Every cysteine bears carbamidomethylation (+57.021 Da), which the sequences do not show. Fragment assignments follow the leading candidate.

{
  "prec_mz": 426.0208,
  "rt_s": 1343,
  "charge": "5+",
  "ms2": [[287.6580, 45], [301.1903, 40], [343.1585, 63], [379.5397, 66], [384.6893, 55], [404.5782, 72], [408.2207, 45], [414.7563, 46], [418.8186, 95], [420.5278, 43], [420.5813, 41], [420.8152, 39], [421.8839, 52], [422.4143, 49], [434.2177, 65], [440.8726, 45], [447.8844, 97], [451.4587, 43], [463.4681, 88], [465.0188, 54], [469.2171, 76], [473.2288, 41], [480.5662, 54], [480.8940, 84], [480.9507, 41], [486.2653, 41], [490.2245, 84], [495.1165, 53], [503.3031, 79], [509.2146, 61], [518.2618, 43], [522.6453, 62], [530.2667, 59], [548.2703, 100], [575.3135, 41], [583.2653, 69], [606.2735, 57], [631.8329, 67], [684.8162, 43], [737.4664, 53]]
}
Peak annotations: no assignments
Match: no confident match

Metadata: Sample from Homo sapiens. The study develops proteome birthdating, which barcodes proteins by their time of synthesis with NeuCode isotopic lysine labels, to measure turnover and the age distribution of ubiquitinated proteins in human cells. These two runs are vehicle (DMSO) treated replicates. Experimental condition: treatment: vehicle (DMSO). Protease for the digest: trypsin. Which instrument and fragmentation? Orbitrap Fusion Lumos and HCD.